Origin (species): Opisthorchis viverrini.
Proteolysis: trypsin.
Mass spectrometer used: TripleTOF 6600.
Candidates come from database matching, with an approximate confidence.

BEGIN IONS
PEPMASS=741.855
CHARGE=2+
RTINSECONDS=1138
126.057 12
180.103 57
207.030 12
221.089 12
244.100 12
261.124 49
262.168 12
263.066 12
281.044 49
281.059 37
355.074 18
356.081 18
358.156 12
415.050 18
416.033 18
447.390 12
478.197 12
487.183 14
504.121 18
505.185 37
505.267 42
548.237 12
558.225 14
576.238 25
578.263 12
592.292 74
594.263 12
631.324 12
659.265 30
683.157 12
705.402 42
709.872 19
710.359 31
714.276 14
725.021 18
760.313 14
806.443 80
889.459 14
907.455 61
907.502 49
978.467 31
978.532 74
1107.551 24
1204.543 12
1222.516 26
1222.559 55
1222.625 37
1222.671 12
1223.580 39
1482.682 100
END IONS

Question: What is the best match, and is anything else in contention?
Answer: {"LM[Oxidation]DEATTLSSGVSR": 0.99}

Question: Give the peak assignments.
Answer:
- 261.124: b2
- 487.183: b4-18
- 505.267: y5
- 558.225: b5-18
- 576.238: b5
- 659.265: b6-18
- 705.402: y7
- 760.313: b7-18
- 806.443: y8
- 889.459: y9-18
- 907.502: y9
- 978.467: b9
- 978.532: y10
- 1107.551: y11

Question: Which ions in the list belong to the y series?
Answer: y5, y7, y8, y9, y10 and y11.